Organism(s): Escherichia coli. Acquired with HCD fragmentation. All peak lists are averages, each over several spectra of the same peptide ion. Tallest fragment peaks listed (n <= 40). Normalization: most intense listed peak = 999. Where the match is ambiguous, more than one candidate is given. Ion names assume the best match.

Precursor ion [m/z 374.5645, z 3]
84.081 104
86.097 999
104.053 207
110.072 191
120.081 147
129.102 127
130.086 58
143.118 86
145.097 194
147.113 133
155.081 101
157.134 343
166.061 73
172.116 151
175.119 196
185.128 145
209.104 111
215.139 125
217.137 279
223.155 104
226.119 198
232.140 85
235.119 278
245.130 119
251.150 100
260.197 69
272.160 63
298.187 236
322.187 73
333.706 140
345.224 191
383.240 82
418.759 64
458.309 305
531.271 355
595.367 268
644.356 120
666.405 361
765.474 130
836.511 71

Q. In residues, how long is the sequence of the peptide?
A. Residues: 11.

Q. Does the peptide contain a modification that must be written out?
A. The answer is no.

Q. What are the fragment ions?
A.
immonium L/I 86.097
immonium H 110.072
a2+ 157.134
y1+ 175.119
b2+ 185.128
int AH 209.104
int HL-CO 223.155
y2+ 232.140
int HL 251.150
int TAV 272.160
y5++ 298.187
int AHL 322.187
y6++ 333.706
y3+ 345.224
y7++ 383.240
y8++ 418.759
y4+ 458.309
y5+ 595.367
y6+ 666.405
y7+ 765.474
y8+ 836.511

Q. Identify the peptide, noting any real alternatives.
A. LATAVAHLIGR
Reliability: 99%

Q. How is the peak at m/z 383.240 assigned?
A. Peak m/z 383.240 -> y7++: the last 7 residues (VAHLIGR), charge 2+.